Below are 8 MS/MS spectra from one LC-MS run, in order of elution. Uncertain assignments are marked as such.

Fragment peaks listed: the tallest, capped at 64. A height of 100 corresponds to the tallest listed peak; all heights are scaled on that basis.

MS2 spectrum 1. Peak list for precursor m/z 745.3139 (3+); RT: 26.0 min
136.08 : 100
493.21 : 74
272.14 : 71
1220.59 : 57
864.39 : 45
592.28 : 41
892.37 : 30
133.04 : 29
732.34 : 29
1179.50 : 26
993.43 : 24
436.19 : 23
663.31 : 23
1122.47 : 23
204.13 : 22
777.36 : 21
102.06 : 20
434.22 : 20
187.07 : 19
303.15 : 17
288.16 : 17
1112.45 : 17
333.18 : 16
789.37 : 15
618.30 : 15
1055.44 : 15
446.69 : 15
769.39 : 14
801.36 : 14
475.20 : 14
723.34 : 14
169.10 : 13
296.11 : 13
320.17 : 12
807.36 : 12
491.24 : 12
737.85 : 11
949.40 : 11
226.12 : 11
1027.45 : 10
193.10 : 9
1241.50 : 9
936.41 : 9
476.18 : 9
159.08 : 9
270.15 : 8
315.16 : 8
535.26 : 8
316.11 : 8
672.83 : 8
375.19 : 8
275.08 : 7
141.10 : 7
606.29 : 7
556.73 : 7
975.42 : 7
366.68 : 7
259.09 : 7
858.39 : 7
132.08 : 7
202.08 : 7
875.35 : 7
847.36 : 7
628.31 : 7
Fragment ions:
204.13 y1
333.18 y2
493.21 y3
592.28 y4
663.31 y5
777.36 y6
864.39 y7
993.43 y8
1122.47 y9
1179.50 y10
320.17 b2
434.22 b3
618.30 b5
732.34 b6
366.68 b6^2+
892.37 b7
446.69 b7^2+
1055.44 b8
1112.45 b9
556.73 b9^2+
1241.50 b10
315.16 y2-H2O
475.20 y3-H2O
476.18 y3-NH3
847.36 y7-NH3
975.42 y8-H2O
303.15 b2-NH3
875.35 b7-NH3
1027.45 a8
159.08 GE-CO internal
187.07 GE internal
202.08 SN internal
259.09 EE internal
275.08 NC[Carbamidomethyl] internal
316.11 GEE internal
102.06 E immonium
133.04 C(cam) immonium
136.08 Y immonium
Sequence: YRNPSNC[Carbamidomethyl]YGEESNAVC[Carbamidomethyl]EK[Carbamidomethyl]
Estimated confidence: 0.65
Alternatives: YRNPSNC[Carbamidomethyl]YGEESNAVC[Carbamidomethyl]E[Carbamidomethyl]K, probability 0.10

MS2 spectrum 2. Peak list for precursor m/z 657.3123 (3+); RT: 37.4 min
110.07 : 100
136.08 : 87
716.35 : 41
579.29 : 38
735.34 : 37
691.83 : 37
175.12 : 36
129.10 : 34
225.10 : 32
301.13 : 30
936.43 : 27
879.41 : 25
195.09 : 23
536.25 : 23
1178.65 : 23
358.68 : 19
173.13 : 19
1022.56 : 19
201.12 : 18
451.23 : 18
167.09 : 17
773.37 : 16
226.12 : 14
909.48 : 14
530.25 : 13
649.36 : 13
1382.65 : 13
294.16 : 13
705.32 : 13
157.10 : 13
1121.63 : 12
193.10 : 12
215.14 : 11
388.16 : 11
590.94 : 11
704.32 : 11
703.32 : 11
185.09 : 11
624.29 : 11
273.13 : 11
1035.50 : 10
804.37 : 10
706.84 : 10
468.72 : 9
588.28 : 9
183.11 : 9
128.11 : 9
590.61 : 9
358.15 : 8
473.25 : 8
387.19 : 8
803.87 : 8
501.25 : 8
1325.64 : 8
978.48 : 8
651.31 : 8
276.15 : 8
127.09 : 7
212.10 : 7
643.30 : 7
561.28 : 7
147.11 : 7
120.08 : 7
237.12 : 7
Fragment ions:
175.12 y1
451.23 y3
226.12 y3^2+
579.29 y4
773.37 y5
387.19 y5^2+
936.43 y6
468.72 y6^2+
1035.50 y7
643.30 y9^2+
1382.65 y10
691.83 y10^2+
735.34 y11^2+
803.87 y12^2+
536.25 y12^3+
590.61 y13^3+
624.29 y14^3+
201.12 b2
501.25 b4
588.28 b5
561.28 y4-H2O
183.11 b2-H2O
173.13 a2
473.25 a4
651.31 parent-H2O^3+
157.10 SP-CO internal
185.09 SP internal
225.10 HS internal
273.13 YH-CO internal
301.13 YH internal
358.15 YH[Carbamidomethyl] internal
388.16 YHS internal
110.07 H immonium
120.08 F immonium
136.08 Y immonium
590.94 y13^3+ iso1
804.37 y12^2+ iso1
Sequence: VTYHSPSYVYH[Carbamidomethyl]QFER
Estimated confidence: 0.70
Alternatives: none in contention

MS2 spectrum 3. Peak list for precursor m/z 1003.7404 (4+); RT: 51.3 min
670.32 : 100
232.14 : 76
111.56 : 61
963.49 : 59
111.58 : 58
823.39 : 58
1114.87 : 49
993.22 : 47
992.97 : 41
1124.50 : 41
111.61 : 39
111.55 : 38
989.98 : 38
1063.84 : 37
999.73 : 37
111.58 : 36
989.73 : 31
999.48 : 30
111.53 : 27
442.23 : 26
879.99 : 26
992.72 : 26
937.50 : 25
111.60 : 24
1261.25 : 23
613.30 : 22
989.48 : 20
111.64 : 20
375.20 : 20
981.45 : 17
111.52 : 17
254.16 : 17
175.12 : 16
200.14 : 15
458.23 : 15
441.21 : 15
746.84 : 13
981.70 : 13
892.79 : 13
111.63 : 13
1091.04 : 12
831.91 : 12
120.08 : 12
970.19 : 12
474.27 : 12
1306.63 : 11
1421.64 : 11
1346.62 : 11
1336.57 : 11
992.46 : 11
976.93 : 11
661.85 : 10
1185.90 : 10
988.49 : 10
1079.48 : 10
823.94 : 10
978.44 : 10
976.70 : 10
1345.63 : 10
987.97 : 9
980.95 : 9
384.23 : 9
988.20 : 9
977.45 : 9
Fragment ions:
175.12 y1
232.14 y2
458.23 y4
823.39 y7
1124.50 y9
1336.57 y11
746.84 y12^2+
989.98 y16^2+
1345.63 y23^2+
1114.87 y29^3+
384.23 b3
670.32 b6
442.23 b8^2+
661.85 b12^2+
831.91 b15^2+
1091.04 b20^2+
892.79 b24^3+
963.49 b26^3+
1063.84 b28^3+
441.21 y4-NH3
980.95 y16-H2O^2+
981.45 y16-NH3^2+
200.14 a2
999.48 parent-NH3^4+
254.16 RP internal
120.08 F immonium
999.73 parent-NH3^4+ iso1
Sequence: [Carbamidomethyl]-AVRGNDGRPTQLPNEVNSAFPLERPDWDYTTPEGR
Estimated confidence: 0.30
Alternatives: none in contention

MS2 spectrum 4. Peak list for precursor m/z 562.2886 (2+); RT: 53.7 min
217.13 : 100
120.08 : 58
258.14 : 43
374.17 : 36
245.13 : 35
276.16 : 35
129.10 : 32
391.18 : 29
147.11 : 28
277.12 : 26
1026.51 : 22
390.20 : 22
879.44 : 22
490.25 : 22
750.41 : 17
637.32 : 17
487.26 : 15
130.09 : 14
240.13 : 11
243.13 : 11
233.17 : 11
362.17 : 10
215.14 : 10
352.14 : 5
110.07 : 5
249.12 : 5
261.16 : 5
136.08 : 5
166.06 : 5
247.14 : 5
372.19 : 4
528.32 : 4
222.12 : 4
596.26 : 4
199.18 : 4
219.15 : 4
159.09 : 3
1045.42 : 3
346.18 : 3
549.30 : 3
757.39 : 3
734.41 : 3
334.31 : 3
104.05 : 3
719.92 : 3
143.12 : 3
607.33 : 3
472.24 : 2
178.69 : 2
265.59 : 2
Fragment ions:
147.11 y1
276.16 y2
391.18 y3
490.25 y4
637.32 y5
750.41 y6
879.44 y7
1026.51 y8
245.13 b2
374.17 b3
487.26 b4
129.10 y1-H2O
130.09 y1-NH3
258.14 y2-H2O
472.24 y4-H2O
217.13 a2
346.18 a3
215.14 EL-CO internal
219.15 FV-CO internal
233.17 LF-CO internal
243.13 EL internal
247.14 FV internal
249.12 FE-CO internal
261.16 LF internal
277.12 FE internal
362.17 FVD internal
372.19 FEL-H2O internal
390.20 FEL internal
120.08 F immonium
Sequence: PFELFVDEK
Estimated confidence: 0.99
Alternatives: none in contention
Share of listed intensity explained: 89%
Bond coverage: 8 of 8

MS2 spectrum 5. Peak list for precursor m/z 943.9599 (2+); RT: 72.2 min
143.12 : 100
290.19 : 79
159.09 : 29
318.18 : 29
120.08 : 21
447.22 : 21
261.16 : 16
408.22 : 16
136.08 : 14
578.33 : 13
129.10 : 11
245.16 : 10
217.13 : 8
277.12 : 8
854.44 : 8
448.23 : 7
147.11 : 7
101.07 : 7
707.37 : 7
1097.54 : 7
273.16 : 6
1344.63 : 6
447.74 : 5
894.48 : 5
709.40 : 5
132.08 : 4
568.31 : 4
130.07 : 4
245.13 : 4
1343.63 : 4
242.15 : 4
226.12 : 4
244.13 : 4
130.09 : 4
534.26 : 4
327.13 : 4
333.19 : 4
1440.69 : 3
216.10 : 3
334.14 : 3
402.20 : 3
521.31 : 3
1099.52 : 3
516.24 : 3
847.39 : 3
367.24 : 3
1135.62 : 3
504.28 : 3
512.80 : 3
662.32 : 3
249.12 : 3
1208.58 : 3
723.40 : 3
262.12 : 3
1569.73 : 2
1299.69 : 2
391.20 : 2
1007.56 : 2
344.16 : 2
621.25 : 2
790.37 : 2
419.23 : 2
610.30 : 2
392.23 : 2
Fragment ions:
147.11 y1
261.16 y2
408.22 y3
521.31 y4
578.33 y5
707.37 y6
854.44 y7
1097.54 y9
1440.69 y12
1569.73 y13
318.18 b2
447.22 b3
534.26 b4
662.32 b5
790.37 b6
847.39 b7
129.10 y1-H2O
130.09 y1-NH3
244.13 y2-NH3
391.20 y3-NH3
504.28 y4-NH3
1208.58 y10-NH3
516.24 b4-H2O
143.12 a1
290.19 a2
419.23 a3
216.10 SQ internal
249.12 FE-CO internal
262.12 FN internal
277.12 FE internal
334.14 FEG internal
344.16 SQQ internal
101.07 Q immonium
120.08 F immonium
159.09 W immonium
Sequence: [Carbamidomethyl]-LFESQQGWFEGLFNK
Estimated confidence: 0.75
Alternatives: none in contention

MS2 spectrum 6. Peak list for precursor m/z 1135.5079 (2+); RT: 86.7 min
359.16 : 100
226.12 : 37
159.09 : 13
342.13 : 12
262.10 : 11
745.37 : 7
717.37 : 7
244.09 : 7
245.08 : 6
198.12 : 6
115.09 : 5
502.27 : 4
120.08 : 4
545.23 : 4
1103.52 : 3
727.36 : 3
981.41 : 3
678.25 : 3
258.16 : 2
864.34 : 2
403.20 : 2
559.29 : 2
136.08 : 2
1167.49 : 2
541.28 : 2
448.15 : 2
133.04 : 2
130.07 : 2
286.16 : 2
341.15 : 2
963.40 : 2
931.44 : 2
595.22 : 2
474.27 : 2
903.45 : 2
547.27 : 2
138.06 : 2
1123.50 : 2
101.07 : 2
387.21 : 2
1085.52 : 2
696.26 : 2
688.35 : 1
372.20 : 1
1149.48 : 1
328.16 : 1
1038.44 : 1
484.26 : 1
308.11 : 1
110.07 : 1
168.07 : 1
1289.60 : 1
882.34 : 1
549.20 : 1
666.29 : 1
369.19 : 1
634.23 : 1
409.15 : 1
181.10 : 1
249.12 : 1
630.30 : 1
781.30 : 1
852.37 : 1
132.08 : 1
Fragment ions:
262.10 y2
359.16 y3
545.23 y4
1103.52 y10
1289.60 y11
286.16 b2
387.21 b3
852.37 b7
981.41 b8
1167.49 b9
244.09 y2-H2O
245.08 y2-NH3
341.15 y3-H2O
342.13 y3-NH3
369.19 b3-H2O
963.40 b8-H2O
1149.48 b9-H2O
258.16 a2
198.12 PQ-CO internal
226.12 PQ internal
249.12 TF internal
308.11 FC[Carbamidomethyl] internal
403.20 PTFG internal
409.15 TFC[Carbamidomethyl] internal
448.15 C[Carbamidomethyl]SAE internal
502.27 PTFGV internal
559.29 PTFGVG internal
101.07 Q immonium
120.08 F immonium
133.04 C(cam) immonium
159.09 W immonium
Sequence: WVTFC[Carbamidomethyl]SAEWPTFGVGWPQD
Estimated confidence: 0.90
Alternatives: none in contention
Share of listed intensity explained: 78%
Bond coverage: 8 of 18

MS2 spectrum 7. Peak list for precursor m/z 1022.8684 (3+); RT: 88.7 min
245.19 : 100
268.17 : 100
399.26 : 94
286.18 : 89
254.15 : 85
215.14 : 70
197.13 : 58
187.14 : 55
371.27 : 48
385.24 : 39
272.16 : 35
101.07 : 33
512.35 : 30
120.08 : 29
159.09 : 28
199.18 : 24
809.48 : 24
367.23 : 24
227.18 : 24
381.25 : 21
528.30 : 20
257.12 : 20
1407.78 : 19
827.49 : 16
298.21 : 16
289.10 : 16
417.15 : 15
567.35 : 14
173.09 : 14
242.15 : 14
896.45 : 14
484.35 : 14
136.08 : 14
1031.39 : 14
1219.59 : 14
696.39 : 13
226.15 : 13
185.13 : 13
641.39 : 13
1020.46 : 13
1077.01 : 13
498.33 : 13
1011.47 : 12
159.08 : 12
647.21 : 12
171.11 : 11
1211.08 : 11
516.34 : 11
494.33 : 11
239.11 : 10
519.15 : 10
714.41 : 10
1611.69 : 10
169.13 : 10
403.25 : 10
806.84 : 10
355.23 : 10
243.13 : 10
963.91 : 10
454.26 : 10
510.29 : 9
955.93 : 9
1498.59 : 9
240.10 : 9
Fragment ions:
245.19 y2
403.25 y4
516.34 y5
215.14 b2
286.18 b3
399.26 b4
512.35 b5
641.39 b6
827.49 b8
1407.78 b13
1219.59 b21^2+
227.18 y2-H2O
385.24 y4-H2O
498.33 y5-H2O
197.13 b2-H2O
268.17 b3-H2O
381.25 b4-H2O
494.33 b5-H2O
809.48 b8-H2O
1211.08 b21-NH3^2+
187.14 a2
371.27 a4
484.35 a5
159.08 GT internal
171.11 LG internal
173.09 TA internal
185.13 AL internal
239.11 TH internal
242.15 QL internal
243.13 IE internal
254.15 LGT-H2O internal
257.12 QQ internal
272.16 LGT internal
289.10 C[Carbamidomethyl]Q internal
298.21 ALI internal
355.23 QLL internal
417.15 C[Carbamidomethyl]QQ internal
519.15 DDC[Carbamidomethyl]Q internal
101.07 Q immonium
159.09 W immonium
Sequence: LTALIESVLTTHQPTWDDC[Carbamidomethyl]QQLLGTLL
Estimated confidence: 0.90
Alternatives: none in contention
Share of listed intensity explained: 79%
Bond coverage: 11 of 26

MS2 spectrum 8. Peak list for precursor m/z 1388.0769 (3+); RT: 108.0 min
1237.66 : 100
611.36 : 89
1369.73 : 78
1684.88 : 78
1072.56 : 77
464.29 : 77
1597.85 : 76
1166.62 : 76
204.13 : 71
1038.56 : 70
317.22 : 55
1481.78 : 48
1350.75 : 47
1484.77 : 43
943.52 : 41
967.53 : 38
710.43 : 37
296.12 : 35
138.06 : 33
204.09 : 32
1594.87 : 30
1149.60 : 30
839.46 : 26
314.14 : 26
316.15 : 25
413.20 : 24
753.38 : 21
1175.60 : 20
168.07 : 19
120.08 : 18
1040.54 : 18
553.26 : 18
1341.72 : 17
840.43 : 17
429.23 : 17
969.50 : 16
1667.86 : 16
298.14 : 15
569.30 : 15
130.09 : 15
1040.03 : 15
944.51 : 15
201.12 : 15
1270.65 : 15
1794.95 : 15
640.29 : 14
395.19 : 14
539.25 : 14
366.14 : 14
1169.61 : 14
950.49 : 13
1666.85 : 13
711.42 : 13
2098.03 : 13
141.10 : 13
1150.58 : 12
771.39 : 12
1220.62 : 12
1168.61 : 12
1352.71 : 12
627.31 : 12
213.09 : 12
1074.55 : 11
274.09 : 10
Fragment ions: no assignments
Sequence: no confident match

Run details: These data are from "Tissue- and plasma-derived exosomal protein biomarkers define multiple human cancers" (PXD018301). Species listed for the study: Homo sapiens and Mus musculus. The study profiles the proteome of exosomes and exomeres from cancer cell lines, tissue explants, plasma and other bodily fluids to find pan-exosome markers and cancer-specific exosomal protein biomarkers. Conditions of this sample: strain: AsPC-1 (pancreatic cancer cell line); material: exosomes from cell culture supernatant; extract: sequential ultracentrifugation, tryptic digest. Digestion of the proteins employed trypsin. Fragmentation used: HCD.